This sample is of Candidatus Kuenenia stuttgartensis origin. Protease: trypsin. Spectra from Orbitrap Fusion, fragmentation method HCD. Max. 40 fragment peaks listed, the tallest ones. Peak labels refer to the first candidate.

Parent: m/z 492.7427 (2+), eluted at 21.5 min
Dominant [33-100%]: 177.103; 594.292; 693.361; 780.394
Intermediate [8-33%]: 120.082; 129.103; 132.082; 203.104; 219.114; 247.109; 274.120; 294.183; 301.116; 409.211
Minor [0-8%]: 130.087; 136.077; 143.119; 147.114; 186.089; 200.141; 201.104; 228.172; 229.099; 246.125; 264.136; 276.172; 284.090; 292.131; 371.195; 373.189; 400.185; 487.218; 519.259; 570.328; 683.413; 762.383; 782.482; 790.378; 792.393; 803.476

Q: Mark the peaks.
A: a1 at 177.103, y6 at 693.361, y7 at 780.394, y5 at 594.292, y2 at 294.183, b2-H2O at 274.120, y1-H2O at 129.103, imm(F) at 120.082, internal-GQD at 301.116, y3 at 409.211, y1 at 147.114, b2 at 292.131, a2 at 264.136, internal-VGQD at 400.185, y7-H2O at 762.383, y4-H2O at 519.259, b3-H2O at 373.189, internal-GQ at 186.089, y1-NH3 at 130.087, y2-H2O at 276.172

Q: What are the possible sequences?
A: {"(cam)-FSVGQDFK": "probable"}

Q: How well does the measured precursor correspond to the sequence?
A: With a calculated m/z of 492.7429, the error comes to -0.4 ppm.